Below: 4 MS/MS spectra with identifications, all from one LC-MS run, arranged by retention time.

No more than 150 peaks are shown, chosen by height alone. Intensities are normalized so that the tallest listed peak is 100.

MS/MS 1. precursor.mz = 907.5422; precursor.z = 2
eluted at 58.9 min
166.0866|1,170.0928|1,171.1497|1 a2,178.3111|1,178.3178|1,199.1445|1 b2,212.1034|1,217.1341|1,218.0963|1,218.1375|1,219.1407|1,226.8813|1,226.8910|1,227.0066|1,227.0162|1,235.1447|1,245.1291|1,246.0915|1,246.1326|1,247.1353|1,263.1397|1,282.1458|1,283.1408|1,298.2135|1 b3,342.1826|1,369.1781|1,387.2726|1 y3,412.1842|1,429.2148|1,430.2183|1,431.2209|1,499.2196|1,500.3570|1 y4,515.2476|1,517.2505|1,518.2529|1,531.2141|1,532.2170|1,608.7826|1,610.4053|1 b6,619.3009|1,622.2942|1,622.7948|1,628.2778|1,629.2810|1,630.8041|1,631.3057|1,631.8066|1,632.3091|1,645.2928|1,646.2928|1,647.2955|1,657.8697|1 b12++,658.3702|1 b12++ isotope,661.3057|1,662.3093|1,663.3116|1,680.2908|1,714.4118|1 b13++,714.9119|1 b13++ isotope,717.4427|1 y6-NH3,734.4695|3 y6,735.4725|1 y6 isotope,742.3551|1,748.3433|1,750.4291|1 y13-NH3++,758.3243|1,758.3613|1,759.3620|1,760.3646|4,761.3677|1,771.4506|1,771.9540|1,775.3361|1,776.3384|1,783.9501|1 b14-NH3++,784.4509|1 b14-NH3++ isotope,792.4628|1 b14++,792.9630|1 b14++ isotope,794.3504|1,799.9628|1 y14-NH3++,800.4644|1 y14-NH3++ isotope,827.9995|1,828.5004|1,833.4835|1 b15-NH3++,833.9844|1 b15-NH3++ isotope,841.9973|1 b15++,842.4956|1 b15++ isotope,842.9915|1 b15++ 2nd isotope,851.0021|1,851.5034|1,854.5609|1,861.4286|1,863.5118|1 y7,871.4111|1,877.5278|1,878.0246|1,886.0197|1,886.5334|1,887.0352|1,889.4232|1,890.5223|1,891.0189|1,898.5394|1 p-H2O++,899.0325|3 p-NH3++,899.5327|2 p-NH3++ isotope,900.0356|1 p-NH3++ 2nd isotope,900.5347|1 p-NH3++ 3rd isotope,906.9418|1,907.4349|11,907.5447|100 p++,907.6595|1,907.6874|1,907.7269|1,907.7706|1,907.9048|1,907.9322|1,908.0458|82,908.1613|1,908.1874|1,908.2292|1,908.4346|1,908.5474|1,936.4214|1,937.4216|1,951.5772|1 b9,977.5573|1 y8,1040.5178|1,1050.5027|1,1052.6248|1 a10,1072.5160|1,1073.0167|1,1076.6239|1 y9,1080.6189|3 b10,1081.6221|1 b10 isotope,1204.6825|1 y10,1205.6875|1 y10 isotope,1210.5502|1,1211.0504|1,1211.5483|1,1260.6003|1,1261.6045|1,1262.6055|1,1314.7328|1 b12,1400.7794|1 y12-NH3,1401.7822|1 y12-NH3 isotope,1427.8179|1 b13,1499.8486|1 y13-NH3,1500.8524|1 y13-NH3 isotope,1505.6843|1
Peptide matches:
1) VVVVGRQVNEPHIRVL (very strong)
PTMs: none
Monoisotopic mass: 1813.0686 Da
Matched intensity: 49%
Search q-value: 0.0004
From protein: Collagen alpha-1(VI) chain (COL6A1, P12109)

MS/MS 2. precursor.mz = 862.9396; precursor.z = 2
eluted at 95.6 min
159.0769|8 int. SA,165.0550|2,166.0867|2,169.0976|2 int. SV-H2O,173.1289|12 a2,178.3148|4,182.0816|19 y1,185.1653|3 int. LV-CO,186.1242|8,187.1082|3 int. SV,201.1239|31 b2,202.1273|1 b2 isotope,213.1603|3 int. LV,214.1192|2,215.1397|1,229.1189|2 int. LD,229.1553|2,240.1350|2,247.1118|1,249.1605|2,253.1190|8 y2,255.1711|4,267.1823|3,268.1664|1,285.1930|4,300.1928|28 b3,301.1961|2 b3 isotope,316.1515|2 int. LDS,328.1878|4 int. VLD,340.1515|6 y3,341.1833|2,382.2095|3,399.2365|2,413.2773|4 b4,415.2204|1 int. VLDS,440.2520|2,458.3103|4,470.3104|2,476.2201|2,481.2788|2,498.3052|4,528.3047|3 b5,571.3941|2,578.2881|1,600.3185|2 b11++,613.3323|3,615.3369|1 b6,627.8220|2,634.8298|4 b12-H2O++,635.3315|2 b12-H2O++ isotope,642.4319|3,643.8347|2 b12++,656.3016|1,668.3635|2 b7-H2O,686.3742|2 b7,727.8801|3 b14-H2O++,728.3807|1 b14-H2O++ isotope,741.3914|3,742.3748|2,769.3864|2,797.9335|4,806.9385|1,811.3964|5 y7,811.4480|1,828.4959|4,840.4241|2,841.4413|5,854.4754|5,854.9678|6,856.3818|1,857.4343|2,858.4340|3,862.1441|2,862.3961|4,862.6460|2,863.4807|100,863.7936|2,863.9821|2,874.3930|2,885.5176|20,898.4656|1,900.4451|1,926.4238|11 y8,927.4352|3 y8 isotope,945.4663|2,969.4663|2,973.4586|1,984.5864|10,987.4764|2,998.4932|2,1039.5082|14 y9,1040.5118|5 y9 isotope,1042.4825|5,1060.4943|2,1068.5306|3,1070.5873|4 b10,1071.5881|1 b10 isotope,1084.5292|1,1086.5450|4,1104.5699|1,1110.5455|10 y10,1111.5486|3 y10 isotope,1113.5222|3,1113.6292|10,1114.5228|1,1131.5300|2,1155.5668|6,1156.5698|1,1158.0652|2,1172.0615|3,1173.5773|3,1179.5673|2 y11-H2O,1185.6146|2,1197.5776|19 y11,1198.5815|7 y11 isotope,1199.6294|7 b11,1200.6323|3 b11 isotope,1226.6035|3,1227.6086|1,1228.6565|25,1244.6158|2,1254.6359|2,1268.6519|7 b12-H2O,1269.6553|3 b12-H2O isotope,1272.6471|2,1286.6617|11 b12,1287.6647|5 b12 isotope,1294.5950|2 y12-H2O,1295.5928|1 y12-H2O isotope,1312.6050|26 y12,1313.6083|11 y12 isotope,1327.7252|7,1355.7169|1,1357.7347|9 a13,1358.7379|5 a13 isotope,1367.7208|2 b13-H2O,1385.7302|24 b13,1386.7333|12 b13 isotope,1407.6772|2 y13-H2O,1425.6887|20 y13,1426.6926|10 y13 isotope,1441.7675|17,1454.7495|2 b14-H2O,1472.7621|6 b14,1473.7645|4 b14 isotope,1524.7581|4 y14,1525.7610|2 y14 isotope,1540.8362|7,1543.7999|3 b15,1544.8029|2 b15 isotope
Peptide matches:
1) SLVLDSALDRESVSAY (very strong)
PTMs: none
Monoisotopic mass: 1723.8628 Da
Matched intensity: 52%
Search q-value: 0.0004
Further peaks fit a co-eluting peptide: GKVNVDEVGGEALGRLL (2+), giving b2 186.1242, b3 285.1930, b4 399.2365, y4 458.3103, b5 498.3052, y5 571.3941, b6 613.3323, y6 642.4319, b7 742.3748, y8 828.4959, b8 841.4413, y9 885.5176, b9 898.4656, y10 984.5864, b11 1084.5292, y11 1113.6292, b12 1155.5668, y12 1228.6565, y13 1327.7252, y14 1441.7675, y15 1540.8362

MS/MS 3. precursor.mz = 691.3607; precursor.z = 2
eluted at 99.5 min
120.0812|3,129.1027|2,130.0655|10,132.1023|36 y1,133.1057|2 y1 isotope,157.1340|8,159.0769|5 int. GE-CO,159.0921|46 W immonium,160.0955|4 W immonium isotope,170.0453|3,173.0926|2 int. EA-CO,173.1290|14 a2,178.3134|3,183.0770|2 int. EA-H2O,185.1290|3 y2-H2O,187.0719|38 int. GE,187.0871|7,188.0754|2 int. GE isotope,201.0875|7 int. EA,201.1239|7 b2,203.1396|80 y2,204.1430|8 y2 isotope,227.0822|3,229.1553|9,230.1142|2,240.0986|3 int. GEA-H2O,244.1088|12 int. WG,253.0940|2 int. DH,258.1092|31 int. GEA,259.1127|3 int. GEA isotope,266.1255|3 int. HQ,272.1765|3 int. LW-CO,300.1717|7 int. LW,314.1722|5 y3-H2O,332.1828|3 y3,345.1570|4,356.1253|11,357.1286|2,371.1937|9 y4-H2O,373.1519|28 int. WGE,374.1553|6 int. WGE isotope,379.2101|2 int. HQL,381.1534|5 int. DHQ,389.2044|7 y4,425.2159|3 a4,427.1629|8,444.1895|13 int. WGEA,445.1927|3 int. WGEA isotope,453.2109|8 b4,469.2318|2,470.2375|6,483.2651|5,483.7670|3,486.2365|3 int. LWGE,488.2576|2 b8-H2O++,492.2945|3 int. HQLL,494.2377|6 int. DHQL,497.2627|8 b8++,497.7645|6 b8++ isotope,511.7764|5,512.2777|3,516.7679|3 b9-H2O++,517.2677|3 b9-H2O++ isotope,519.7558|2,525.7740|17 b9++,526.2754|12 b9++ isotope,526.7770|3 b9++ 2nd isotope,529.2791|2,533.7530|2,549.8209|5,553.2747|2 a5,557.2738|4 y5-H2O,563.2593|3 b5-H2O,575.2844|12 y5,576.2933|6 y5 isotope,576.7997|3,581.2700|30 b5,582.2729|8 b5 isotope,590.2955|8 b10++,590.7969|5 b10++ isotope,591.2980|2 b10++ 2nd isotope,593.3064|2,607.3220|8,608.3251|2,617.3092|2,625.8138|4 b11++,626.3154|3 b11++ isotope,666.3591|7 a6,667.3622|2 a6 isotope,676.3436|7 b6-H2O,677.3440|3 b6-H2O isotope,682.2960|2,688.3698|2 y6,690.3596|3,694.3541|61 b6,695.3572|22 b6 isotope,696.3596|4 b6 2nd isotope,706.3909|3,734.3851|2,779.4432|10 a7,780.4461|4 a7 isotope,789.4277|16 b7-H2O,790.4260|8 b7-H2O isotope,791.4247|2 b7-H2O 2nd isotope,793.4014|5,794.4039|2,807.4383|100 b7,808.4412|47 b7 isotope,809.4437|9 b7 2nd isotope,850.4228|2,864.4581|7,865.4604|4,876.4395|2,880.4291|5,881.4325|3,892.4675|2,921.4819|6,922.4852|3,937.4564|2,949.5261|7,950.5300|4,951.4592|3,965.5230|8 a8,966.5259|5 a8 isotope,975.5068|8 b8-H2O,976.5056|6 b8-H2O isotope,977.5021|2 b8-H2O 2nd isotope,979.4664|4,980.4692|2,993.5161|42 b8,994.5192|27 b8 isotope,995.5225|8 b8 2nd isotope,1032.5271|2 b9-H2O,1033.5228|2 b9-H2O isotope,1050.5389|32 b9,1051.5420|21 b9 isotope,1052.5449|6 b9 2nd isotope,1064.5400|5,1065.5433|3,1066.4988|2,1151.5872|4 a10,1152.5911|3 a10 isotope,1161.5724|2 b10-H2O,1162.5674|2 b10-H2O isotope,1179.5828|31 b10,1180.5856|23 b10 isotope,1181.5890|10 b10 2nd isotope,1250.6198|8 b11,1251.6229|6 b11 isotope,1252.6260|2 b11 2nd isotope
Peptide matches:
1) TVDHQLLWGEAL (very strong)
PTMs: none
Monoisotopic mass: 1380.7038 Da
Matched intensity: 84%
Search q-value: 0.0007
From protein: Lysosomal alpha-glucosidase (GAA, P10253)

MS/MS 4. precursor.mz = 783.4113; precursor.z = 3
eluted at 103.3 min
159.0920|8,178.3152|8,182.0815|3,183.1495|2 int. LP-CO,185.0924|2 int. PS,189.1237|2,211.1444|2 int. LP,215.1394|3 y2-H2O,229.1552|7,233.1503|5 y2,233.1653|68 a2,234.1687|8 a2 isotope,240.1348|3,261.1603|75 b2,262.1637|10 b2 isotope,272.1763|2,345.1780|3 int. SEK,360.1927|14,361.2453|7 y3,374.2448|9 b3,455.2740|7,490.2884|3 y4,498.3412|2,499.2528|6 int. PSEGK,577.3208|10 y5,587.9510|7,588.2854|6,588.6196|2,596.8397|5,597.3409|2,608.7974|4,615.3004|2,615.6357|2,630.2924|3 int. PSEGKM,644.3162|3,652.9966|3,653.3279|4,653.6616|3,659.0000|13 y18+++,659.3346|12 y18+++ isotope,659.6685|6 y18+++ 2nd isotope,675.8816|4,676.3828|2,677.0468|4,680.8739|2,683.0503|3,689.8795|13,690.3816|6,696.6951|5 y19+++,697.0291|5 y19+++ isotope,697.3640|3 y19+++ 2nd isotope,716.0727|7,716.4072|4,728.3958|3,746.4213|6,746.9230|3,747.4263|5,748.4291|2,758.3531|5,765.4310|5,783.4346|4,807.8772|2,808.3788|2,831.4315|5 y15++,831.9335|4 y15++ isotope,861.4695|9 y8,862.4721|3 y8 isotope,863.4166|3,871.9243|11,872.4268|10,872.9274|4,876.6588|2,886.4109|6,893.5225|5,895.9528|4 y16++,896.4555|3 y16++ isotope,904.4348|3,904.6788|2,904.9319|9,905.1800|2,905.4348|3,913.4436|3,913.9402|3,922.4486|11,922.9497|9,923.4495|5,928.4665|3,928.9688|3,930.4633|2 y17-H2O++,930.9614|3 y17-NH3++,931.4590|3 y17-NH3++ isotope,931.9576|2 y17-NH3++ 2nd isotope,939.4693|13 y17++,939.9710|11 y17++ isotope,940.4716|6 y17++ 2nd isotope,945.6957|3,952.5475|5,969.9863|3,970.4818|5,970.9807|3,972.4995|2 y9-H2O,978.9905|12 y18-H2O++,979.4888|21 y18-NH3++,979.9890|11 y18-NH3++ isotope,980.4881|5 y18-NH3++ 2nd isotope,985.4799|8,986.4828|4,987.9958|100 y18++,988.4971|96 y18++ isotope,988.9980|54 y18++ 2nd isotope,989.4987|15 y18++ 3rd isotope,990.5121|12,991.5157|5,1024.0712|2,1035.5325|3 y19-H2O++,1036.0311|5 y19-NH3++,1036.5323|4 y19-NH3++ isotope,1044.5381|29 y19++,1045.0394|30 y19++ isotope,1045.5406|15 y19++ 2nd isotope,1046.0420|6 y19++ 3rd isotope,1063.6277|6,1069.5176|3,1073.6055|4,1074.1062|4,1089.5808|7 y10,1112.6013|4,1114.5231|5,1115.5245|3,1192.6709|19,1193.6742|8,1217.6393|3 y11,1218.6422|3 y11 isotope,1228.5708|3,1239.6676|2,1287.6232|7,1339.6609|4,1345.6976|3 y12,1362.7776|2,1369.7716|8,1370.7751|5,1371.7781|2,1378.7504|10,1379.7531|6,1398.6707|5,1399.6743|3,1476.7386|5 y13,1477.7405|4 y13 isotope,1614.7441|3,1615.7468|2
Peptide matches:
1) FILPSEGKMQQVENGLSEKTL (very strong)
PTMs: none
Monoisotopic mass: 2347.2093 Da
Matched intensity: 63%
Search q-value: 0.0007
From protein: Plasma serine protease inhibitor (SERPINA5, P05154)

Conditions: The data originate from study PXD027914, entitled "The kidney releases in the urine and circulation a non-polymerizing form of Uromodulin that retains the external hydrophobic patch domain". Origin (species): Homo sapiens. Experimental condition: method: Orbitrap Fusion Lumos, chymotrypsin digest, EThcD. Protease used: chymotrypsin. Fragmentation was done with HCD.